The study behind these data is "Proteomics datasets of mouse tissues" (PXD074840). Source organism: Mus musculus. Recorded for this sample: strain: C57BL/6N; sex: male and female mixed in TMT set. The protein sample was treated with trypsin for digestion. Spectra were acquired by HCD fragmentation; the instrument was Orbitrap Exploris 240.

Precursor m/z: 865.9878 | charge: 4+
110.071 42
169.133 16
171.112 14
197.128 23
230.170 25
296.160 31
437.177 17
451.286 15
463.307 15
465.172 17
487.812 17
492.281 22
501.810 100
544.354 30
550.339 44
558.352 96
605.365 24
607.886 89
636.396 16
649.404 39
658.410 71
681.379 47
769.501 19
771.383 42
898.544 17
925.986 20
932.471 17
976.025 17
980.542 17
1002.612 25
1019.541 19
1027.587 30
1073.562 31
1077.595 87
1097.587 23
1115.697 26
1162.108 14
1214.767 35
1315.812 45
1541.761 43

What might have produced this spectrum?
[TMT6plex]-K[TMT6plex]AGWTIVTPPTPVIPDDHPLWMSSK[TMT6plex]
Confidence: 99%

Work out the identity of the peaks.
- 110.07: imm(H)
- 169.13: internal PV-CO
- 197.13: internal PV
- 230.17: intact tag
- 296.16: internal TPP
- 451.29: b4++
- 463.31: y2+
- 465.17: internal PDDH
- 492.28: internal PPTPV
- 501.81: b5++
- 550.34: y3+
- 558.35: b6++
- 605.37: internal PPTPVI
- 607.89: b7++
- 649.40: b8-H2O++
- 658.41: b8++
- 681.38: y4+
- 771.38: y11++
- 925.99: y14++
- 980.54: y6+
- 1002.61: b5+
- 1073.56: y17++
- 1077.60: y7+
- 1115.70: b6+
- 1214.77: b7+
- 1315.81: b8+
- 1541.76: y11+

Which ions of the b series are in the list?
b4, b5, b6, b7 and b8.

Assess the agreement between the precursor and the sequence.
Compared with the calculated m/z (865.9872), the error amounts to +0.7 ppm.

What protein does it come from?
Glycine amidinotransferase, mitochondrial (Gatm, Q9D964), residues 332 to 356.